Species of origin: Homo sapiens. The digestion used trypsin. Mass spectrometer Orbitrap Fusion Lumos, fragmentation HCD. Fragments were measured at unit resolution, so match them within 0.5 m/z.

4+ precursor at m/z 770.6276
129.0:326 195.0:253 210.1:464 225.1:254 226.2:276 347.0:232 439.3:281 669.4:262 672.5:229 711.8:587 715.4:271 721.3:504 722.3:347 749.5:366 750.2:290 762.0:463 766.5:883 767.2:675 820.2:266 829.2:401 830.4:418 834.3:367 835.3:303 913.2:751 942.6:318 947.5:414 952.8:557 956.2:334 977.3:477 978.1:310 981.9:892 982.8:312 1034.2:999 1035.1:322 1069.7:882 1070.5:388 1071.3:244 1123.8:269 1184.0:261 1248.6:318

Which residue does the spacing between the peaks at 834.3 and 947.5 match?
Peak-to-peak difference 113.2; matches leucine or isoleucine (L/I), residue mass 113.1.

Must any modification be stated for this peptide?
No, there is none to report.

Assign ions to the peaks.
721.3 -> y6; 834.3 -> y7 +L; 947.5 -> y8 +L; 820.2 -> y13^2; 913.2 -> y15^2 +AD; 977.3 -> y16^2 +K; 1034.2 -> y17^2 +N; 1069.7 -> y18^2 +A; 952.8 -> y24^3; 981.9 -> y25^3 +S; 225.1 -> b2 +HS; 439.3 -> b4 +TI; 715.4 -> b6 +FE; 829.2 -> b7 +N; 942.6 -> b8 +L; 711.8 -> b18^3; 1123.8 -> b19^2 +L; 749.5 -> b19^3; 766.5 -> precursor-H2O^4

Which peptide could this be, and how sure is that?
HSTIFENLANKADRDQYELLCLDNTR (0.99)

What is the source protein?
Serotransferrin (TF, P02787), residues 226 to 251.

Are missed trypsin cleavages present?
The number of missed sites is 2: after K11 and R14.

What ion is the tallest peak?
The identity of the m/z 1034.2 peak is y17^2: the last 17 residues (NKADRDQYELLCLDNTR), charge 2+.